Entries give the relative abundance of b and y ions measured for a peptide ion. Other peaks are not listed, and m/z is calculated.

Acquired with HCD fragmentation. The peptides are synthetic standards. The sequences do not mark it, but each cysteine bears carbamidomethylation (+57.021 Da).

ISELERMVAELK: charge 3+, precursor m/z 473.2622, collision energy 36
1158.582   27 (b10) | 1088.613   10 (y9) | 1029.540   1 (b9) | 975.529   7 (y8)
690.385   2 (y6) | 652.848   71 (y11++) | 609.332   18 (y10++) | 559.345   4 (y5)
544.810   14 (y9++) | 488.268   5 (y8++) | 460.277   15 (y4) | 423.747   2 (y7++)
389.239   7 (y3) | 330.166   6 (b3) | 260.197   97 (y2) | 201.123   15 (b2)
147.113   100 (y1)

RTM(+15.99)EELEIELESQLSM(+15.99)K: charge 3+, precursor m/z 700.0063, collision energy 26
1389.657   3 (b11) | 1260.614   8 (b10) | 1193.608   7 (y10) | 1147.530   63 (b9)
1080.524   30 (y9) | 1018.487   44 (b8) | 951.482   47 (y8) | 905.403   100 (b7)
902.935   1 (b15++) | 859.419   11 (b14++) | 838.398   68 (y7) | 802.877   5 (b13++)
776.361   27 (b6) | 738.848   6 (b12++) | 709.355   73 (y6) | 695.332   18 (b11++)
663.277   19 (b5) | 630.811   21 (b10++) | 622.323   16 (y5) | 597.308   7 (y10++)
574.269   64 (b9++) | 540.766   3 (y9++) | 534.234   4 (b4) | 509.747   33 (b8++)
494.264   24 (y4) | 476.244   15 (y8++) | 453.205   26 (b7++) | 419.702   2 (y7++)
388.684   8 (b6++) | 381.180   51 (y3) | 355.181   3 (y6++) | 332.142   6 (b5++)
294.148   14 (y2) | 147.113   11 (y1)

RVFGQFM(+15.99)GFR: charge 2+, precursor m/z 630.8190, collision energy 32
1104.530   21 (y9) | 1086.519   16 (b9) | 1005.461   20 (y8) | 939.451   16 (b8)
882.429   18 (b7) | 735.394   43 (b6) | 588.325   43 (b5) | 470.229   7 (b8++)
460.267   9 (b4) | 441.718   7 (b7++) | 403.245   14 (b3) | 379.209   23 (y3)
368.200   4 (b6++) | 322.187   7 (y2) | 256.177   16 (b2) | 175.119   100 (y1)

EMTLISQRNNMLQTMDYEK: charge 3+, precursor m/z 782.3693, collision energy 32
1043.009   35 (y17++) | 1035.476   4 (b17++) | 1027.476   29 (y8) | 992.485   28 (y16++)
935.943   70 (y15++) | 914.392   23 (y7) | 879.401   100 (y14++) | 835.885   12 (y13++)
786.334   35 (y6) | 771.856   4 (y12++) | 685.286   15 (y5) | 554.246   20 (y4)
537.274   5 (b9++) | 475.222   11 (b4) | 439.219   51 (y3) | 362.138   22 (b3)
276.155   15 (y2) | 261.090   28 (b2) | 147.113   36 (y1)

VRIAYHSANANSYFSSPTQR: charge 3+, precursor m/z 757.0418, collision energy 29
1371.629   8 (y12) | 1257.586   17 (y11) | 1186.549   32 (y10) | 1083.569   5 (b10)
1072.506   39 (y9) | 985.474   48 (y8) | 898.489   3 (b8) | 884.924   4 (b16++)
841.408   8 (b15++) | 833.882   3 (y15++) | 827.452   8 (b7) | 822.410   100 (y7)
797.892   22 (b14++) | 740.420   20 (b6) | 724.357   30 (b13++) | 675.342   89 (y6)
642.826   70 (b12++) | 603.361   19 (b5) | 599.310   63 (b11++) | 588.310   32 (y5)
542.288   74 (b10++) | 506.770   61 (b9++) | 501.278   35 (y4) | 449.748   18 (b8++)
440.298   8 (b4) | 414.230   29 (b7++) | 370.714   27 (b6++) | 251.143   3 (y4++)
175.119   9 (y1)

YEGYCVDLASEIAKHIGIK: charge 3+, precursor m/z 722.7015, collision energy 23
1095.652   1 (y10) | 1002.017   11 (y18++) | 937.496   100 (y17++) | 908.985   9 (y16++)
827.453   28 (y15++) | 766.493   1 (y7) | 747.438   9 (y14++) | 697.904   8 (y13++)
640.390   2 (y12++) | 567.361   2 (y5) | 513.198   4 (b4) | 350.135   7 (b3)
317.218   1 (y3) | 293.113   43 (b2)

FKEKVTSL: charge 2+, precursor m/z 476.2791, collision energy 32
820.456   15 (b7) | 804.483   37 (y7) | 733.424   19 (b6) | 676.388   100 (y6)
632.377   14 (b5) | 547.345   25 (y5) | 533.308   12 (b4) | 419.250   6 (y4)
410.732   15 (b7++) | 405.213   15 (b3) | 402.745   52 (y7++) | 367.216   4 (b6++)
320.182   11 (y3) | 276.171   29 (b2) | 219.134   67 (y2) | 132.102   45 (y1)

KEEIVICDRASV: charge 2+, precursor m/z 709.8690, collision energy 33
1290.636   10 (y11) | 1161.593   23 (y10) | 1032.551   30 (y9) | 919.467   87 (y8)
820.398   100 (y7) | 712.424   13 (b6) | 707.314   67 (y6) | 599.340   30 (b5)
547.283   20 (y5) | 500.271   37 (b4) | 432.257   50 (y4) | 387.187   53 (b3)
354.161   10 (y6++) | 258.145   53 (b2) | 205.118   17 (y2) | 118.086   13 (y1)